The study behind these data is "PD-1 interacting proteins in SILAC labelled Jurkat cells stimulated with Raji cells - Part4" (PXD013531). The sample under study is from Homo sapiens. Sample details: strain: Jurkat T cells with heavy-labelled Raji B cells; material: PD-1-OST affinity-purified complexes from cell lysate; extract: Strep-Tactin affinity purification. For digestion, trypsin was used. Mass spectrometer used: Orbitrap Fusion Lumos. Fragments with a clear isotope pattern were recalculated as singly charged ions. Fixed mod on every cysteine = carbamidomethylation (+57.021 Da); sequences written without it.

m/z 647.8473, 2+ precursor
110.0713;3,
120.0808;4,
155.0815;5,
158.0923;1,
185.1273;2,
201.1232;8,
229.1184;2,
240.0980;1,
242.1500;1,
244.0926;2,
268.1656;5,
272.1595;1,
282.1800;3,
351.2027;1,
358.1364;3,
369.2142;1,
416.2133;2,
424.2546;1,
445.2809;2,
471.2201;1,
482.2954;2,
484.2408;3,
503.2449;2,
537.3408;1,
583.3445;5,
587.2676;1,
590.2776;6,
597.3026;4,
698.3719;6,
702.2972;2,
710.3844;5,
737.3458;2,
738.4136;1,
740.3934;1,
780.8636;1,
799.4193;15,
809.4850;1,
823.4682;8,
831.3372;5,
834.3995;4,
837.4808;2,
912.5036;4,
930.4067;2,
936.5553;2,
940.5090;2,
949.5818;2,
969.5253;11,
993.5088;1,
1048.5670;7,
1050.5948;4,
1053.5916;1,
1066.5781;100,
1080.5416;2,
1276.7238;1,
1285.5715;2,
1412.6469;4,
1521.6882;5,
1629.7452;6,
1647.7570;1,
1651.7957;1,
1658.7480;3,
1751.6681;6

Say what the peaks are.
internal-PG 155.0815, y1 185.1273, a2 201.1232, b2 229.1184, internal-IPG 268.1656, internal-GLT 272.1595, y2 282.1800, internal-PGLT 369.2142, y4 482.2954, internal-PGLTD 484.2408, y5 583.3445, y6 698.3719, y7 799.4193, y8 912.5036, y9 969.5253, y10-18 1048.5670, y10 1066.5781

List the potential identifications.
DIPGLTDTTVPR[+10.0083]
Posterior probability: 99%
Other possibilities: none close